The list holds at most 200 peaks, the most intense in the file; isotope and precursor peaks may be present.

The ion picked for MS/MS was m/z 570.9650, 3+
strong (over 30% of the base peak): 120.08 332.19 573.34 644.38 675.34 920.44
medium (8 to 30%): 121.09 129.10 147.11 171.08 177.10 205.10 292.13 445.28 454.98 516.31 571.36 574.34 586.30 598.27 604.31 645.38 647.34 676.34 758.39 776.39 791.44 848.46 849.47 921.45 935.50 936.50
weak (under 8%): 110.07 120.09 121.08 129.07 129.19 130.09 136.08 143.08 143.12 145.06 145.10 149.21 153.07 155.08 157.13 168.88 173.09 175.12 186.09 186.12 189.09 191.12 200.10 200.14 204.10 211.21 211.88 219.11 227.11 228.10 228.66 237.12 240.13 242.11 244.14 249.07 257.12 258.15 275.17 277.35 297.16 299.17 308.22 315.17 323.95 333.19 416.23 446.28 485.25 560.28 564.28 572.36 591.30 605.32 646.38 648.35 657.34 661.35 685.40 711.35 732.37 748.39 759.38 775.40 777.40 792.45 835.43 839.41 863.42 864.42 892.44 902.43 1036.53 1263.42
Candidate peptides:
#1 SRATSTATSGFAGAIGQK (0.99)
PTMs: none | Precursor error: +2.0 ppm | Intensity explained: 84% | Cleavages seen: 14 of 17 | From protein: Peroxisomal multifunctional enzyme type 2 (HSD17B4, P51659) | Species: Homo sapiens
Peak identities: 120.08 (imm F); 121.09 (imm F isotope); 129.07 (AG internal); 129.10 (y(1)-H2O); 130.09 (y(1)-NH3); 145.06 (SG internal); 145.10 (AT-CO internal); 147.11 (y(1)); 155.08 (AT-H2O internal); 171.08 (TS-H2O internal); 173.09 (AT internal); 177.10 (GF-CO internal); 186.09 (GQ internal); 189.09 (TS internal); 191.12 (FA-CO internal); 200.10 (b(4)-NH3++); 205.10 (GF internal); 219.11 (FA internal); 227.11 (b(2)-NH3); 244.14 (b(2)); 258.15 (y(2)-NH3); 275.17 (y(2)); 292.13 (SGF internal); 299.17 (IGQ internal); 315.17 (y(3)-NH3); 332.19 (y(3)); 333.19 (y(3) isotope); 416.23 (b(4)); 445.28 (y(4)); 446.28 (y(4) isotope); 485.25 (b(5)-H2O); 516.31 (y(5)); 573.34 (y(6)); 574.34 (y(6) isotope); 586.30 (b(6)-H2O); 604.31 (b(6)); 644.38 (y(7)); 645.38 (y(7) isotope); 646.38 (y(7) 2nd isotope); 647.34 (a(7)); 648.35 (a(7) isotope); 657.34 (b(7)-H2O); 675.34 (b(7)); 676.34 (b(7) isotope); 758.39 (b(8)-H2O); 776.39 (b(8)); 777.40 (b(8) isotope); 791.44 (y(8)); 792.45 (y(8) isotope); 835.43 (a(9)); 848.46 (y(9)); 849.47 (y(9) isotope); 863.42 (b(9)); 864.42 (b(9) isotope); 892.44 (a(10)); 902.43 (b(10)-H2O); 920.44 (b(10)); 921.45 (b(10) isotope); 935.50 (y(10)); 936.50 (y(10) isotope); 1036.53 (y(11))

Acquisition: Source species: Homo sapiens. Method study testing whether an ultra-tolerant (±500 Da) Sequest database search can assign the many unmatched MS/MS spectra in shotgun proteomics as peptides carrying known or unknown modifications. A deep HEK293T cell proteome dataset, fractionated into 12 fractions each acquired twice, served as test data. Conditions of this sample: strain: HEK293T; material: cells; method: Q Exactive, data-dependent MS/MS. Fragmentation = HCD.